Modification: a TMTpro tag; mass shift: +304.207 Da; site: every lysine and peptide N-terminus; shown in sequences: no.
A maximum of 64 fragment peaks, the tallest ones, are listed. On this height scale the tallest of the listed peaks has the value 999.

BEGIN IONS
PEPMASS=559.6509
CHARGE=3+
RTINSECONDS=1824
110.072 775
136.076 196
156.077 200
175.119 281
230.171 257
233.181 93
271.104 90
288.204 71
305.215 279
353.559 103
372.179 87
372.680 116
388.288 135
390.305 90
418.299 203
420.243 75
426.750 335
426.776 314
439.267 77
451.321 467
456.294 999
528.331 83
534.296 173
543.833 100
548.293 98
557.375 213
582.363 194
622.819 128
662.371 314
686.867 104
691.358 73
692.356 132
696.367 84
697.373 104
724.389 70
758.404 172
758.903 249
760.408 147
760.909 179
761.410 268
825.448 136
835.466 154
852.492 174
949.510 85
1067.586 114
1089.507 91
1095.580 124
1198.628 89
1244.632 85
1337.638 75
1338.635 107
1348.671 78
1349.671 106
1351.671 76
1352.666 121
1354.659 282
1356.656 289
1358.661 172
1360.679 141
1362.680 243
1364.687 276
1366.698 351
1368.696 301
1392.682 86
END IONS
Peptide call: IRYDNEMK
ID confidence: fairly confident
Alternatives: -
Mods: only the fixed ones | Explained intensity: 24% | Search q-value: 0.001 | Source protein: Transcription factor A, mitochondrial (Tfam, P40630) | Location: 208-215 | Taxon: Mus musculus | Residues the ladder does not order: R2-D4, N5-E6
Assignments: {"136.076": "imm. Y", "305.215": "cleaved tag", "390.305": "a1", "418.299": "b1", "426.750": "b4(2+)", "451.321": "y1", "548.293": "b6(2+)", "557.375": "b2-NH3", "582.363": "y2", "825.448": "y4", "835.466": "b4-NH3", "852.492": "b4", "949.510": "b5-NH3", "1067.586": "a6", "1095.580": "b6"}

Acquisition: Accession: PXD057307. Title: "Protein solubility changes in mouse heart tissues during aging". Taxonomy: Mus musculus. Conditions of this sample: material: heart tissue; fraction: 40. Proteolytic enzyme: trypsin. Spectra from Q Exactive HF, fragmentation method HCD.